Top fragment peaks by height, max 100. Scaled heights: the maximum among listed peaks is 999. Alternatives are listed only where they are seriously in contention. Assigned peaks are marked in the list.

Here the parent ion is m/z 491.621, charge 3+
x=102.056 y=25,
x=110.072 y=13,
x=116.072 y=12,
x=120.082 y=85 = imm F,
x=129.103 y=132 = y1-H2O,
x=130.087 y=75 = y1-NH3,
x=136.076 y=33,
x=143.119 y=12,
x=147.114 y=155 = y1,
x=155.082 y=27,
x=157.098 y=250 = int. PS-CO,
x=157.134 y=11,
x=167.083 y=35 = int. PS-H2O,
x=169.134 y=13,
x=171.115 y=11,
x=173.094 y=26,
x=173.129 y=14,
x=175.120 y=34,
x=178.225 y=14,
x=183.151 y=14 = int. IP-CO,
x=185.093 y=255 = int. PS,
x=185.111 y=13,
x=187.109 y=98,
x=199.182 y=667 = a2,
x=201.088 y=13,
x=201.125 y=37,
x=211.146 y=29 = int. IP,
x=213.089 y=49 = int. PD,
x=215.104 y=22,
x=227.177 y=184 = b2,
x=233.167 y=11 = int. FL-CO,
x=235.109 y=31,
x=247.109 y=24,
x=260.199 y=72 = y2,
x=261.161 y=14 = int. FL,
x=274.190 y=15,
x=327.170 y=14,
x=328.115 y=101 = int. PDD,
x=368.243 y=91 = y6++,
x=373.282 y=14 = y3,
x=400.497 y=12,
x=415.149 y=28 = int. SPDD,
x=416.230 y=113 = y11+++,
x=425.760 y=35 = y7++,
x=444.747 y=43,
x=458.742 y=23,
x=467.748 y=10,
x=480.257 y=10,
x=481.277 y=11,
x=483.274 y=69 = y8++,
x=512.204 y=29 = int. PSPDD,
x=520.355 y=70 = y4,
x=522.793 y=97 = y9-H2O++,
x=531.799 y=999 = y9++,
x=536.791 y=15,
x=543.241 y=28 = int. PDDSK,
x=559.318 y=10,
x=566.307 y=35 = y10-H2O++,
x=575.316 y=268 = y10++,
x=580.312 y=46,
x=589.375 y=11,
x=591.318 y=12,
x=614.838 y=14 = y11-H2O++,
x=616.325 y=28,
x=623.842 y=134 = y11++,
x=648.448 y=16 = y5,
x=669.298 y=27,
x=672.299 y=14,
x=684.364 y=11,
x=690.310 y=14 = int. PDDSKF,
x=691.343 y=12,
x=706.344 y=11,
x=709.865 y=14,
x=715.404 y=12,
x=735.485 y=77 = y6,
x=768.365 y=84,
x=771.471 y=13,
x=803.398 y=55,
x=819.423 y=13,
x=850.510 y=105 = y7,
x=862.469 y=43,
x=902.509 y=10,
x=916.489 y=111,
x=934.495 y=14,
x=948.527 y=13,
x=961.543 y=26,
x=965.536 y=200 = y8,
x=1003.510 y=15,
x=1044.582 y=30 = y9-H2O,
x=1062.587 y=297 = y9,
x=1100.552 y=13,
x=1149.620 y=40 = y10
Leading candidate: IIPSPDDSKFLLK [firm, 99%]
Modifications: none
Formula: C69H113N15O20
Calculated monoisotopic mass: 1471.8286 Da
Bonds covered: 11 of 12
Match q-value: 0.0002
Measured neutral mass: 1471.841 Da
Further peaks fit a co-eluting peptide: AELSLVFVDKPEK, charge 3, m/z 492.28; its peaks: 201.088: b2, 616.325: y5, 715.404: y6, 862.469: y7, 961.543: y8

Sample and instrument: Conditions of this sample: run type: standard; material: synthetic tryptic peptide pool. Spectra from Orbitrap Fusion ETD, fragmentation method HCD. Material: synthetic peptides.